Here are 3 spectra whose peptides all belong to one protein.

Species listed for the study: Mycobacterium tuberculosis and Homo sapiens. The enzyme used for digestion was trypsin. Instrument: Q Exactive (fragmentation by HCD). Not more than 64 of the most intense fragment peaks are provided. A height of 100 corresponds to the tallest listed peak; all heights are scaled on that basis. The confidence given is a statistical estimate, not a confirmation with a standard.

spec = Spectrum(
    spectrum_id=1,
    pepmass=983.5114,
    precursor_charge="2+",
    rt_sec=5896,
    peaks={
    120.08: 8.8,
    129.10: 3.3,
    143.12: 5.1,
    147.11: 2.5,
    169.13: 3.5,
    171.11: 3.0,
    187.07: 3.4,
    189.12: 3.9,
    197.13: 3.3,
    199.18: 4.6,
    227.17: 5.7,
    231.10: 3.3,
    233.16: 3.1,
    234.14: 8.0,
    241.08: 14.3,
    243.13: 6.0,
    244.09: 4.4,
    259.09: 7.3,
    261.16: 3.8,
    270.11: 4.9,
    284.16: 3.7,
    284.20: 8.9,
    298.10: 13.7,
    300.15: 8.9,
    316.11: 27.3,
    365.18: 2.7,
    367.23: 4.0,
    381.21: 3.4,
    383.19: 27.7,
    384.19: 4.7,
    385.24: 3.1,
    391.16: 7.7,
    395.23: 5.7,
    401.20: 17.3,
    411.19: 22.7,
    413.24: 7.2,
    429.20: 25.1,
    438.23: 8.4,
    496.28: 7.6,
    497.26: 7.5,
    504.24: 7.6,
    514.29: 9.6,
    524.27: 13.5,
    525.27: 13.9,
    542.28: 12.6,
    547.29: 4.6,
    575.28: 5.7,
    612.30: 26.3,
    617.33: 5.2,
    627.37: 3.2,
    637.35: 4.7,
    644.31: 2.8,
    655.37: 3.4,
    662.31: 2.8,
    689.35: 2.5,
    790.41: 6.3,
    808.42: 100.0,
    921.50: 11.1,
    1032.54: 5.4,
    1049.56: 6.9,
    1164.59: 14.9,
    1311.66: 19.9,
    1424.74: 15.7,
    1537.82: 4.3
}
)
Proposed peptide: EEGLILFDQIPVSSGFSK (99%)
Annotation: 808.42 is y8, 316.11 is b3, 612.30 is y6, 429.20 is b4, 411.19 is b4-H2O, 1311.66 is y12, 401.20 is a4, 1424.74 is y13, 1164.59 is y11, 241.08 is b2-H2O, 525.27 is y5, 298.10 is b3-H2O, 524.27 is b5-H2O, 542.28 is b5, 921.50 is y9, 514.29 is a5, 300.15 is internal EGL, 284.20 is internal GLI, 120.08 is Imm-F, 438.23 is y4, 234.14 is y2, 391.16 is internal FDQ, 504.24 is internal LFDQ, 259.09 is b2, 413.24 is internal EGLI, 1049.56 is y10, 790.41 is y8-H2O, 227.17 is internal LI, 575.28 is internal PVSSGF, 1032.54 is y10-NH3, 143.12 is internal GL-CO, 637.35 is b6-H2O, 199.18 is internal LI-CO, 244.09 is internal DQ, 1537.82 is y14, 261.16 is internal LF, 284.16 is internal PVS, 169.13 is internal PV-CO, 381.21 is y3, 655.37 is b6, 187.07 is internal EG, 129.10 is y1-H2O, 231.10 is a2, 197.13 is internal PV, 627.37 is a6, 233.16 is internal LF-CO, 171.11 is internal GL, 147.11 is y1

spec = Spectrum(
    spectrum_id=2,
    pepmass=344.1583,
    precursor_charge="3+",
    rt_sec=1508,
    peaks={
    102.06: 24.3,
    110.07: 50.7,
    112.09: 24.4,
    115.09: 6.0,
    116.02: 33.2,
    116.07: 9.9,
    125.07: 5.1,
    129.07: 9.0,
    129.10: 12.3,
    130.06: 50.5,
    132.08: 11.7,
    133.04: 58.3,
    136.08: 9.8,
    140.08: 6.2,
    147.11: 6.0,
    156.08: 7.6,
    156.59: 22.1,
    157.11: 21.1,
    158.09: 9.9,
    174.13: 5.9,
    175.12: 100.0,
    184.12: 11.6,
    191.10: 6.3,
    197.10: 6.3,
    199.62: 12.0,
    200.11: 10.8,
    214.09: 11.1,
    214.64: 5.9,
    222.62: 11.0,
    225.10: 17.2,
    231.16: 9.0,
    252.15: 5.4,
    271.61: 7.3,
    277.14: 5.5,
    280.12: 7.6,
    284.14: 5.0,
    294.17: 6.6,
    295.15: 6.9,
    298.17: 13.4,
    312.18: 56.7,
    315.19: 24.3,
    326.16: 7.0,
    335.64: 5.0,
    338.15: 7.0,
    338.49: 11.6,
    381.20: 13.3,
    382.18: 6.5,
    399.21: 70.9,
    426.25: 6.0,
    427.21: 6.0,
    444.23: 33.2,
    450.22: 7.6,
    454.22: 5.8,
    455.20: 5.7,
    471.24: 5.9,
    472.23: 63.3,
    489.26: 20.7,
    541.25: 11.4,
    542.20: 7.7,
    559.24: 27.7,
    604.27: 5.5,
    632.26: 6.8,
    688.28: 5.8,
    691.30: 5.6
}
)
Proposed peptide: RWEC(+57.02)SHR (99%)
Annotation: 175.12 is y1, 399.21 is y3, 472.23 is b3, 133.04 is Imm-C(cam), 312.18 is y2, 110.07 is Imm-H, 444.23 is a3, 559.24 is y4, 112.09 is Imm-R-NH3, 315.19 is a2, 102.06 is Imm-E, 156.59 is y2++, 157.11 is y1-H2O, 225.10 is internal SH, 381.20 is y3-H2O, 200.11 is y3++, 158.09 is y1-NH3, 280.12 is y4++, 271.61 is y4-NH3++, 338.15 is parent-H2O+++, 326.16 is b2-NH3, 295.15 is y2-NH3, 632.26 is b4, 294.17 is y2-H2O, 382.18 is y3-NH3, 191.10 is y3-H2O++, 197.10 is internal SH-CO, 688.28 is y5, 454.22 is b3-H2O, 455.20 is b3-NH3, 604.27 is a4, 335.64 is y5-H2O++

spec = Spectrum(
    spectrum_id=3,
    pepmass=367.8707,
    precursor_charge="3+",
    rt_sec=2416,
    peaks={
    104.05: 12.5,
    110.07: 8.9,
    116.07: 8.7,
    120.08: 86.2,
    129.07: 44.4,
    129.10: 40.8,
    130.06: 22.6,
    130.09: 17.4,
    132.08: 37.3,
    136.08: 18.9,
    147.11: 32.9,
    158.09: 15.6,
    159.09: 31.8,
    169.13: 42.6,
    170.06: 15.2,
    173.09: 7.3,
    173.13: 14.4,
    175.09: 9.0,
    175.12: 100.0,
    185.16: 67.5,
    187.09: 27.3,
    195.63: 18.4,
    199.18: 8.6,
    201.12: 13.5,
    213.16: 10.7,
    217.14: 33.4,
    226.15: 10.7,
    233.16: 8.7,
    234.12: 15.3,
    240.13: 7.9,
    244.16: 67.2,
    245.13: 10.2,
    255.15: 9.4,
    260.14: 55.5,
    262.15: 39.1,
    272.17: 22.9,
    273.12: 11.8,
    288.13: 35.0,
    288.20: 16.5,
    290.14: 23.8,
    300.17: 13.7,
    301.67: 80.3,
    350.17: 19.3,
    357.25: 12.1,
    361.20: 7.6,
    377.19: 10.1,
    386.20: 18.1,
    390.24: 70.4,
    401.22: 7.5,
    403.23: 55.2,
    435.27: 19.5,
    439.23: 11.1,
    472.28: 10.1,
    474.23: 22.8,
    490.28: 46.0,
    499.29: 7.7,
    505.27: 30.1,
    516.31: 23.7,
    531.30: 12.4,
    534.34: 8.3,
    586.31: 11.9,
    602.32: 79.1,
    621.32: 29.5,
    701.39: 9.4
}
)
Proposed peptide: TWLVPDSRK (99%)
Annotation: 301.67 is y5++, 602.32 is y5, 390.24 is y3, 260.14 is a2, 129.10 is y1-H2O, 288.13 is b2, 147.11 is y1, 159.09 is Imm-W, 505.27 is y4, 195.63 is y3++, 130.09 is y1-NH3, 701.39 is y6, 401.22 is b3

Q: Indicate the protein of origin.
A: Mucin-5B (MUC5B, Q9HC84, Homo sapiens).